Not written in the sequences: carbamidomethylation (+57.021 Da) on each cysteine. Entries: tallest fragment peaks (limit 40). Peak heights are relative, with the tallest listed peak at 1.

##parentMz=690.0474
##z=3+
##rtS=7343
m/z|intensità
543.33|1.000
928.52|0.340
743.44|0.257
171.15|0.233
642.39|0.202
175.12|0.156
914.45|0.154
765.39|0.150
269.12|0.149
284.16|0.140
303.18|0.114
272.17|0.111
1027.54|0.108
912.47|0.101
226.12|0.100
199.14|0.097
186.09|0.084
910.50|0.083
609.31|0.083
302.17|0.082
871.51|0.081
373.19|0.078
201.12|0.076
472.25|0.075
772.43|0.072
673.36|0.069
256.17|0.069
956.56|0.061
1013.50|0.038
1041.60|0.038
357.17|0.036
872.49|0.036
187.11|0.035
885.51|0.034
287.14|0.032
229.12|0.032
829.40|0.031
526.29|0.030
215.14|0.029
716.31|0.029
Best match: VVGAETLEDLIGQTVPASIR
Probability correct: 99%
Chemical formula: C90H154N24O31; Error: -0.4 ppm; Share of listed intensity explained: 68%; Source protein: Glycine dehydrogenase (decarboxylating) (gcvP, A1B4J2); Protein positions: 33-52; Taxon: Paracoccus denitrificans; Neutral mass: 2067.120 Da; Order not fixed by the main ion series: A4-D9, P16-I19
Matched peaks:
mz,ion
175.12,y1
543.33,y5
272.17,y5^2+
642.39,y6
743.44,y7
871.51,y8
928.52,y9
1041.60,y10
199.14,b2
256.17,b3
914.45,b9
526.29,y5-NH3
171.15,a2
186.09,internal-GQ
201.12,internal-TV
215.14,internal-TL
229.12,internal-DL
269.12,internal-GQT-H2O
287.14,internal-GQT
357.17,internal-VGAE

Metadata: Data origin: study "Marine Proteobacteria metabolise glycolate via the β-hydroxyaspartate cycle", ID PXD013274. The sample derives from Paracoccus denitrificans PD1222. Protease used: trypsin. What were the spectra measured on? Q Exactive.